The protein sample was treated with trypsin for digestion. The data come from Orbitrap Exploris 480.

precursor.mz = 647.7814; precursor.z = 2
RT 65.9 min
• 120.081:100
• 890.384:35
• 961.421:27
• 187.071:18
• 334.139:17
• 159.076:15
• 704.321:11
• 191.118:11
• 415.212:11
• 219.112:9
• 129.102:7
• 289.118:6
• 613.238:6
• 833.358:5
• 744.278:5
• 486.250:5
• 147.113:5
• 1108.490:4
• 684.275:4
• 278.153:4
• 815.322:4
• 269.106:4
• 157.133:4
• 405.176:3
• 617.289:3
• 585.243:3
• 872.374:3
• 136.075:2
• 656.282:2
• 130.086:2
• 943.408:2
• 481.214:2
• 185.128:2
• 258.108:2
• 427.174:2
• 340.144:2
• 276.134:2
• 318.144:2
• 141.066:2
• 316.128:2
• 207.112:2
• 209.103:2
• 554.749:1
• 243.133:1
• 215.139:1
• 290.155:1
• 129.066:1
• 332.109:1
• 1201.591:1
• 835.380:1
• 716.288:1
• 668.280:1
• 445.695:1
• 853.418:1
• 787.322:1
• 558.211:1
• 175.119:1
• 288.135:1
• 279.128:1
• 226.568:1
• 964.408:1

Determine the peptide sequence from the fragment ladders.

In neutral form, the 2+ precursor at m/z 647.7814 has a mass of 1293.548 Da.

y series, C-terminal residue first, counted from water plus a proton (19.018):
y1 147.113: +128.095 = K
y2 278.153: +131.040 = M
y3 415.212: +137.059 = H
y4 486.250: +71.038 = A
y5 617.289: +131.039 = M
y6 704.321: +87.032 = S
y7 833.358: +129.037 = E
y8 890.384: +57.026 = G
y9 961.421: +71.037 = A
y10 1108.490: +147.069 = F
Beyond the last y ion, up to the whole peptide (MH+): 186.07 = a gap that could be W, or A + D, or E + G

The b series goes from the N-terminus, and its starting value is a proton (1.007):
b? 187.071: +186.064 = a gap that could be W, or A + D, or E + G
b? 334.139: +147.068 = F
b? 405.176: +71.037 = A

Partial sequence: [gap 186.064]FAGESMAHMK.

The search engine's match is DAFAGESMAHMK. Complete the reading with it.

186.064: DA, 186.064 by calculation
Whole peptide: calculated 1293.548 Da, measured 1293.548.

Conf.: very strong, 99%
Interpreted peaks: 120.081 (immonium F), 890.384 (y8), 961.421 (y9), 187.071 (b2), 334.139 (b3), 159.076 (a2), 704.321 (y6), 191.118 (internal-AF-CO), 415.212 (y3), 219.112 (internal-AF), 129.102 (y1-H2O), 833.358 (y7), 486.250 (y4), 147.113 (y1), 1108.490 (y10), 278.153 (y2), 269.106 (internal-HM), 405.176 (b4), 617.289 (y5), 872.374 (y8-H2O), 130.086 (y1-NH3), 943.408 (y9-H2O), 481.214 (y9^2), 258.108 (internal-AGE), 427.174 (internal-SMAH), 340.144 (internal-MAH), 276.134 (internal-FAG), 316.128 (b3-H2O), 209.103 (internal-AH), 554.749 (y10^2), 129.066 (internal-AG), 445.695 (y8^2)